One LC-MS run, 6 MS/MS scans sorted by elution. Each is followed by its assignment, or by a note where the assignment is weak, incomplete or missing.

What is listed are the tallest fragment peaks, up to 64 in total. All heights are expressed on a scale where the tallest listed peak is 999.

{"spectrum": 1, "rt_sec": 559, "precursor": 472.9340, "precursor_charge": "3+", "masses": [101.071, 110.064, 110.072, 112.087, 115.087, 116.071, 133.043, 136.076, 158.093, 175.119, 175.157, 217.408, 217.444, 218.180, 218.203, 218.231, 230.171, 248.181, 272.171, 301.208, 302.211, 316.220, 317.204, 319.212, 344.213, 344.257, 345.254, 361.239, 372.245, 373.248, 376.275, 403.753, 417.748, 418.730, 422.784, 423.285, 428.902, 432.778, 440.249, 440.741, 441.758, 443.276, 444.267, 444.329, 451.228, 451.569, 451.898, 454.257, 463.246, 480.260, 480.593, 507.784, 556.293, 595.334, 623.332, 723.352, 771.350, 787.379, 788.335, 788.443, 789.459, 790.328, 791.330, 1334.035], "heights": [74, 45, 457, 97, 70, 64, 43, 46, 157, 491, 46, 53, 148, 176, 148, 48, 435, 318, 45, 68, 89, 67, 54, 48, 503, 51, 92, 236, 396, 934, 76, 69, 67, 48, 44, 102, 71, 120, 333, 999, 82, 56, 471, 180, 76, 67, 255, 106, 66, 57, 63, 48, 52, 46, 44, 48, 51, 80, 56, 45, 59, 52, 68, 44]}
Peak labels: nothing assigned
Interpretation: unknown

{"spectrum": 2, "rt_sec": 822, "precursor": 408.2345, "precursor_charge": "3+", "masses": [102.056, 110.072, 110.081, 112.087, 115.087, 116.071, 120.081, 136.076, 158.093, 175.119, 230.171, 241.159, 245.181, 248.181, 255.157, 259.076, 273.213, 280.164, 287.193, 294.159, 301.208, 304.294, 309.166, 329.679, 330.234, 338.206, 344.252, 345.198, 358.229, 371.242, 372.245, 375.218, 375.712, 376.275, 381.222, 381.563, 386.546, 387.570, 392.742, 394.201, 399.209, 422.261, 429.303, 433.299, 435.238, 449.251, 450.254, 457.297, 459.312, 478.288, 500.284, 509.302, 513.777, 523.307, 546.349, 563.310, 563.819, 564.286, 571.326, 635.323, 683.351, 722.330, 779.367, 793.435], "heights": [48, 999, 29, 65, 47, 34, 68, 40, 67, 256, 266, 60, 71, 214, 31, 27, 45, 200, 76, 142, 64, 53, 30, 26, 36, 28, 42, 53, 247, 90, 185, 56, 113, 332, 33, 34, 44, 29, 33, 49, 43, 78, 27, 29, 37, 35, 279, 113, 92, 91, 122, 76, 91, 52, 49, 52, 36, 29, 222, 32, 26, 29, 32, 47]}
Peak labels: nothing assigned
Interpretation: no peptide assigned

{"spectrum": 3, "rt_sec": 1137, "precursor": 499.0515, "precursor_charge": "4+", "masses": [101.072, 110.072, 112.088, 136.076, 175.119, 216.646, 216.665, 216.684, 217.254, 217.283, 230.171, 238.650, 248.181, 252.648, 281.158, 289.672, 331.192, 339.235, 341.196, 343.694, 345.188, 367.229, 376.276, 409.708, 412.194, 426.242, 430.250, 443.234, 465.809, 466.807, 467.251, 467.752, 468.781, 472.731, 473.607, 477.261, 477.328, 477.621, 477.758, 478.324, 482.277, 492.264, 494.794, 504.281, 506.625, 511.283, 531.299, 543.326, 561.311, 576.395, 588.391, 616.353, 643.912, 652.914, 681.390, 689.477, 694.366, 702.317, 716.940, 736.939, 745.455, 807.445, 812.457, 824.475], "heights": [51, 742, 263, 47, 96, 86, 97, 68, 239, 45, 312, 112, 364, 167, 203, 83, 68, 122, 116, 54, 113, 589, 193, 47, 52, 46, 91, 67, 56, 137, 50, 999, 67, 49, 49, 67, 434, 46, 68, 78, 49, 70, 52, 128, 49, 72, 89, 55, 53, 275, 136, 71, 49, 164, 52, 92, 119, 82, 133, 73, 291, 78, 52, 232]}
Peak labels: nothing assigned
Interpretation: no confident match

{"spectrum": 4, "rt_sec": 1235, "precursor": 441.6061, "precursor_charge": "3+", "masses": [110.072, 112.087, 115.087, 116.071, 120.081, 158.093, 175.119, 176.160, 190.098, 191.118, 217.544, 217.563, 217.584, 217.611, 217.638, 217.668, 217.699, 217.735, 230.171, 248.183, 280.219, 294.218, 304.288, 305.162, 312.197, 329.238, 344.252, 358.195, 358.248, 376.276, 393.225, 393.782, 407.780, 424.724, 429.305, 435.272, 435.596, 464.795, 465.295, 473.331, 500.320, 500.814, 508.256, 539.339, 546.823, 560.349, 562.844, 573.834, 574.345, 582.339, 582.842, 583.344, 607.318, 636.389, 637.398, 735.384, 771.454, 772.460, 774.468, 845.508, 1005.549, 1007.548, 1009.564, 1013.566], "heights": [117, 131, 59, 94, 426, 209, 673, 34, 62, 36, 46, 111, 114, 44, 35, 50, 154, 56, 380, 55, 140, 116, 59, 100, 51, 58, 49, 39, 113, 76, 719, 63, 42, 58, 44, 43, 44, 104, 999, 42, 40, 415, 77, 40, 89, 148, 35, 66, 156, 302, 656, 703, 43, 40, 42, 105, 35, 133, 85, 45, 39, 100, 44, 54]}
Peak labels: nothing assigned
Interpretation: unassigned

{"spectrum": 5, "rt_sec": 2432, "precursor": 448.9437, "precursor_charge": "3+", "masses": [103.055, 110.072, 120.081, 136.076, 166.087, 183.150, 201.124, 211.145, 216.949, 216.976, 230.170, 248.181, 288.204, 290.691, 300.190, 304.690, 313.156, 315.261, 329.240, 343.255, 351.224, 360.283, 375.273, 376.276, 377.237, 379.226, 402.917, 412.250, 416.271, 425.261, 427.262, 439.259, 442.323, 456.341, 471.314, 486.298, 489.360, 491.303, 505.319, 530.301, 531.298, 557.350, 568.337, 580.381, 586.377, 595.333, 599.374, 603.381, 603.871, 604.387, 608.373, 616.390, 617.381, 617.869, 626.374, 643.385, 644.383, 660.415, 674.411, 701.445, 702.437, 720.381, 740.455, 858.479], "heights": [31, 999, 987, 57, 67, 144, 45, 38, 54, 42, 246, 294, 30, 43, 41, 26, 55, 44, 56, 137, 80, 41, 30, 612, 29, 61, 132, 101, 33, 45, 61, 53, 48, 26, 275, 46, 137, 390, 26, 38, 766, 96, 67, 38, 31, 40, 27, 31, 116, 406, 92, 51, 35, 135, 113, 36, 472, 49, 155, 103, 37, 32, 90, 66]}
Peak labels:
376.28	y1
505.32	y2
604.39	y3
701.45	y4
351.22	y4^2
644.38	b4
586.38	y3-H2O
626.37	b4-H2O
616.39	a4
230.17	intact tag
Interpretation: [+229.1629]-SEVVPVEK[+229.1629]
Chance of being right: 45%

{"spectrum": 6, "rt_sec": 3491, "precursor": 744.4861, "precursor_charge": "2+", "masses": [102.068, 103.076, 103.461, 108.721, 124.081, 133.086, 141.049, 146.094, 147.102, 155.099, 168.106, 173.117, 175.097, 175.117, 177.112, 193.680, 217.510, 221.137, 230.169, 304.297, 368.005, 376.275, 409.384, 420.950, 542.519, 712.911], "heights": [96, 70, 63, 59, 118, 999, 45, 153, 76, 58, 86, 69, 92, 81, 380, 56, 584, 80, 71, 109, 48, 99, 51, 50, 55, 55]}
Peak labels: nothing assigned
Interpretation: no confident match

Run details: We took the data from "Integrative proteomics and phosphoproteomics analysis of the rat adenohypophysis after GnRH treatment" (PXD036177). Sampled organism(s): Rattus norvegicus. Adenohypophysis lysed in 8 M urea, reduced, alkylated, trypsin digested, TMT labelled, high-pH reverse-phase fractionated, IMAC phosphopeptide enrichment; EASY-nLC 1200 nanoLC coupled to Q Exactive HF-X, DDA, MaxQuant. The sample: material: adenohypophysis; multiplexed conditions: negative control and GnRH (gonadorelin) treated. The proteins underwent trypsin digestion. The data were collected using HCD fragmentation.